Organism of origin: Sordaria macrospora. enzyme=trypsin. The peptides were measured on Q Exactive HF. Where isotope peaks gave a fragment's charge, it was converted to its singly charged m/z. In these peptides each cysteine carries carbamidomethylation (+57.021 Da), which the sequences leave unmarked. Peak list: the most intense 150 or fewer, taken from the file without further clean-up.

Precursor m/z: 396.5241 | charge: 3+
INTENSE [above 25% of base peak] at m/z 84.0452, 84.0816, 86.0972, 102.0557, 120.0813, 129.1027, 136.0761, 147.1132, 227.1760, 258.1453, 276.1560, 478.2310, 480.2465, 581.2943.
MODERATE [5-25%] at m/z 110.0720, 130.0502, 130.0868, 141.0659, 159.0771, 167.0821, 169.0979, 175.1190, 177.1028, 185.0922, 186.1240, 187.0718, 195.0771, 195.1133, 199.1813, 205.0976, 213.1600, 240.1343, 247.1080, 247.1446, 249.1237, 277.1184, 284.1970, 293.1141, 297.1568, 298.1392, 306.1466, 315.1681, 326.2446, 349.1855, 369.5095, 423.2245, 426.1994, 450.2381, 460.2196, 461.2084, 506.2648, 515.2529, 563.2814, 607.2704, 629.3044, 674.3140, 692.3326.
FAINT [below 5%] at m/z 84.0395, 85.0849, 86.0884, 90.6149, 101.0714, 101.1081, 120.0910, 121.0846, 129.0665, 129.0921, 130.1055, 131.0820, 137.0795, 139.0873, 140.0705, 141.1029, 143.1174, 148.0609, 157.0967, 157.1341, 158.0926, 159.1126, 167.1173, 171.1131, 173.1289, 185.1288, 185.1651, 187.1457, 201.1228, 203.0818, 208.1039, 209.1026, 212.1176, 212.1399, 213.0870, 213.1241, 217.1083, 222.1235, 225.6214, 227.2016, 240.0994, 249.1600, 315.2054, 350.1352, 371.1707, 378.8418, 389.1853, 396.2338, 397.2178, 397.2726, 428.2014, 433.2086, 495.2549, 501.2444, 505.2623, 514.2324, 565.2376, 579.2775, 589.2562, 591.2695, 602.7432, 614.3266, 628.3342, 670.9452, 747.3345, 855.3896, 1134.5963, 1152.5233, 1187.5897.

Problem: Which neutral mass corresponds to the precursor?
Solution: Neutral mass = 3 × (m/z − 1.00728) = 1186.550 Da.

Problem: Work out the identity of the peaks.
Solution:
  84.0816 immonium K-NH3
  136.0761 immonium Y
  102.0557 immonium E
  478.2310 b4
  480.2465 y4
  120.0813 immonium F
  129.1027 y1-H2O
  84.0452 immonium E-H2O
  258.1453 y2-H2O
  581.2943 y5
  147.1132 y1
  276.1560 y2
  315.1681 b3
  423.2245 y3
  130.0868 y1-NH3
  177.1028 int GF-CO
  607.2704 b5
  297.1568 b3-H2O
  205.0976 int GF
  450.2381 a4
  159.0771 int TG
  298.1392 b3-NH3
  692.3326 y6-H2O
  460.2196 b4-H2O
  169.0979 b2-NH3
  141.0659 int TG-H2O
  186.1240 b2
  277.1184 int FE
  563.2814 y5-H2O
  187.0718 int GE
  293.1141 int EY
  461.2084 b4-NH3
  306.1466 int TGF
  249.1237 int FE-CO
  137.0795 immonium Y isotope
  579.2775 a5
  131.0820 int TG-CO
  350.1352 int GEY
  212.1176 y3++
  85.0849 immonium K-NH3 isotope
  121.0846 immonium F isotope
  101.1081 a1
  428.2014 y7-H2O++
  747.3345 b7-H2O
  855.3896 y7-H2O
  130.1055 y1-H2O isotope

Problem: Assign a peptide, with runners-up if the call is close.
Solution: KGEYETGFEK
Estimated probability: 99%

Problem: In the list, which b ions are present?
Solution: b2, b3, b4 and b5.

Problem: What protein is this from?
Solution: Elongation factor 1-alpha (SMACR_03426, A0A8S8ZCE2), residues 414 to 423.